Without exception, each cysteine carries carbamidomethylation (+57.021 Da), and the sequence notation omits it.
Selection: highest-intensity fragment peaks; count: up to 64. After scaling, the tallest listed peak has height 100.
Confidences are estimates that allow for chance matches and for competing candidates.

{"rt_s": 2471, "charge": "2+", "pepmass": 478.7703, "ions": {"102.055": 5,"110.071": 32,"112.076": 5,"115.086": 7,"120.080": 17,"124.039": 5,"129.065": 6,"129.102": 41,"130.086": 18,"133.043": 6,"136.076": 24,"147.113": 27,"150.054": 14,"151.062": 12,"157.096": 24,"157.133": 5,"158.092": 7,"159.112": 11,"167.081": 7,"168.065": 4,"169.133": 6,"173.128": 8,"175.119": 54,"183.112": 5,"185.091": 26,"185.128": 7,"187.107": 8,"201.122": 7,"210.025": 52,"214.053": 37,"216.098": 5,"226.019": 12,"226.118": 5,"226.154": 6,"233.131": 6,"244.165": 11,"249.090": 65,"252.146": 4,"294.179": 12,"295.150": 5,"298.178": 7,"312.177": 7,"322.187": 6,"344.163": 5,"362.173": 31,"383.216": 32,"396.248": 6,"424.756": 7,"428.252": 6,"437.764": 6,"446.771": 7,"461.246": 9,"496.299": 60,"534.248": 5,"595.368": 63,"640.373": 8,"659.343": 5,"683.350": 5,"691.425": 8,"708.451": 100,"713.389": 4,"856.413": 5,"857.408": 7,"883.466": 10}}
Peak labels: 175.119 is y1 +R | 312.177 is y2 +H | 383.216 is y3 +A | 496.299 is y4 +I | 595.368 is y5 +V | 708.451 is y6 +L | 428.252 is y7^2+ +M[Oxidation] | 249.090 is b2 +TM[Oxidation] | 362.173 is b3 +L | 461.246 is b4 +V | 158.092 is y1-NH3 | 295.150 is y2-NH3 | 691.425 is y6-NH3 | 396.248 is y7-CH4SO^2+ | 185.091 is b2-CH4SO | 298.178 is b3-CH4SO | 344.163 is b3-H2O | 446.771 is parent-CH4SO^2+ | 157.133 is internal IA-CO | 185.128 is internal IA | 322.187 is internal IAH | 110.071 is H immonium
Shortlist:
- TM[Oxidation]LVIAHR - high
Chemical formula: C41H73N13O11S
Theoretical neutral mass: 955.5273 Da
Mass error: -1.3 ppm
Protein match: Antigen peptide transporter 2 (Tap2, P36371)
Stretches of unproven order: none

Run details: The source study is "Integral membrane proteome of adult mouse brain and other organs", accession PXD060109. Sampled organism(s): Mus musculus. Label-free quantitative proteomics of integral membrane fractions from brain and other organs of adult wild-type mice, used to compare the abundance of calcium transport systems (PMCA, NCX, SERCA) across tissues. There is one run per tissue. Experimental condition: genotype: wild type; material: spleen; extract: integral membrane fraction (carbonate-extracted); time: adult. Digestion was done with trypsin.